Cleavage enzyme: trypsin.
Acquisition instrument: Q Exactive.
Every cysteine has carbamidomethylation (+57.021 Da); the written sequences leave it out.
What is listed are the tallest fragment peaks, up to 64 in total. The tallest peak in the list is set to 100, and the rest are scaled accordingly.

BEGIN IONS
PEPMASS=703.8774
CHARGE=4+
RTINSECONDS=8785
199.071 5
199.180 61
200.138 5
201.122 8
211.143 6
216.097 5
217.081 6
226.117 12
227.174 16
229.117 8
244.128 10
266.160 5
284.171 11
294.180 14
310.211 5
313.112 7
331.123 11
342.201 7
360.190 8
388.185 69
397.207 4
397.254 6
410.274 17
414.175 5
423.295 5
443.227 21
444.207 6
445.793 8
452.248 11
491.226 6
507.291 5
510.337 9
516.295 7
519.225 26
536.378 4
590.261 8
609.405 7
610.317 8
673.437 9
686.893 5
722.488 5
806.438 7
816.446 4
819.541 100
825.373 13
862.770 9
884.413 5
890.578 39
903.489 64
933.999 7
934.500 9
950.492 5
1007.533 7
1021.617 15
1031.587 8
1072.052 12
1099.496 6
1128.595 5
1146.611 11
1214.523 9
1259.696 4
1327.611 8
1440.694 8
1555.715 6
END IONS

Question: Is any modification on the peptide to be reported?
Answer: Modifications to report: none.

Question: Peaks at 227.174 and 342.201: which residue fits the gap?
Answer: The difference is 115.027, which corresponds to aspartate (D), residue mass 115.027.

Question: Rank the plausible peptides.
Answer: LLDTNIEFHELDLLDKPGLENVFK [firm]

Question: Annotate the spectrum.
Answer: {"294.180": "y2", "507.291": "y4", "806.438": "y7", "903.489": "y8", "452.248": "y8++", "1031.587": "y9", "516.295": "y9++", "1146.611": "y10", "1259.696": "y11", "686.893": "y12++", "933.999": "y16++", "1007.533": "y17++", "1072.052": "y18++", "1128.595": "y19++", "862.770": "y22+++", "227.174": "b2", "342.201": "b3", "1440.694": "b12", "199.180": "a2", "313.112": "internal DTN-H2O", "331.123": "internal DTN", "397.207": "internal PGLE", "414.175": "internal EFH", "444.207": "internal LDTN", "610.317": "internal PGLENV", "934.500": "y16++ isotope"}